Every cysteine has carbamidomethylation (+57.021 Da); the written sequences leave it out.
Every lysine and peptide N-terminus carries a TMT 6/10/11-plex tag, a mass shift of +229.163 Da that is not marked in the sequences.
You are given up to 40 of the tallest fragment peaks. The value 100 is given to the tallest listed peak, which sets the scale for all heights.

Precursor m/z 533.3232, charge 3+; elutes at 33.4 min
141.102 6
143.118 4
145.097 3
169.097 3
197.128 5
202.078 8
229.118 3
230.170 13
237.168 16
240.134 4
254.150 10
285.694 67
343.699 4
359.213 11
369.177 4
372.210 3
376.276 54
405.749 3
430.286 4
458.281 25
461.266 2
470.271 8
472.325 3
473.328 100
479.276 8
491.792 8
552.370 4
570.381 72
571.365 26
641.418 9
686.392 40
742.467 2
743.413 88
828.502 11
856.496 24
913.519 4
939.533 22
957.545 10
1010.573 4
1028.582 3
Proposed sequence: EVLDGLTAPPK
Certainty: 99%
Other possibilities: nothing close
Precursor error: -0.9 ppm
Matched intensity: 88%
Bonds covered: 10 of 10
Measured neutral mass: 1596.948 Da
Peak assignments: {"y1": 376.276, "y2": 473.328, "y2++": 237.168, "y3": 570.381, "y3++": 285.694, "y4": 641.418, "y5": 742.467, "b1": 359.213, "b2": 458.281, "b3": 571.365, "b4": 686.392, "b5": 743.413, "b6": 856.496, "b7": 957.545, "b8": 1028.582, "y3-H2O": 552.370, "b7-H2O": 939.533, "b8-H2O": 1010.573, "a2": 430.286, "a6": 828.502, "int AP-CO": 141.102, "int AP": 169.097, "int LD": 229.118, "intact tag": 230.170}

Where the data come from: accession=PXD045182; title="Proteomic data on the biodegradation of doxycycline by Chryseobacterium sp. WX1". The specimen is from Chryseobacterium sp. P567. Sample details: strain: WX1; material: cells; time: 24 h; medium: doxycycline degradation medium. The digesting enzyme was trypsin. Instrument: Orbitrap Exploris 480; fragmentation: HCD.